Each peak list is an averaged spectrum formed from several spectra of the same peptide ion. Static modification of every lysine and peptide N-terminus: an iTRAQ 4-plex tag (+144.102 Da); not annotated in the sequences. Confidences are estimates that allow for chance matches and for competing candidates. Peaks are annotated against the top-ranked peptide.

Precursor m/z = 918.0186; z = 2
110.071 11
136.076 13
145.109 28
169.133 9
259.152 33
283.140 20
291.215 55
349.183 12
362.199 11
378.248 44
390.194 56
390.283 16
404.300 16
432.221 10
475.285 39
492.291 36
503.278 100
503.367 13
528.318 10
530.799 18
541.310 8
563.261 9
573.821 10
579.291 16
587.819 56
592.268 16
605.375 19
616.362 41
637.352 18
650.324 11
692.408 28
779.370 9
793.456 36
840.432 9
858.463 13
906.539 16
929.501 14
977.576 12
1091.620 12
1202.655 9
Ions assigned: 291.215 [y1], 378.248 [y2], 492.291 [y3], 605.375 [y4], 692.408 [y5], 793.456 [y6], 906.539 [y7], 977.576 [y8], 1091.620 [y9], 259.152 [b1], 390.194 [b2], 503.278 [b3], 616.362 [b4], 858.463 [b6], 929.501 [b7], 1202.655 [y10-NH3], 362.199 [a2], 475.285 [a3], 145.109 [tag ion]
Best match: NMLIQNAITSLNSK
Estimated confidence: high
Modified residues: only the fixed ones; Elemental formula: C73[13C]6H139N21[15N]2O24S; Monoisotopic mass: 1834.0226 Da; Intensity explained: 66%; Cleavages seen: 13 of 13

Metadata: The specimen is from Plasmodium falciparum. Fragmentation method: HCD.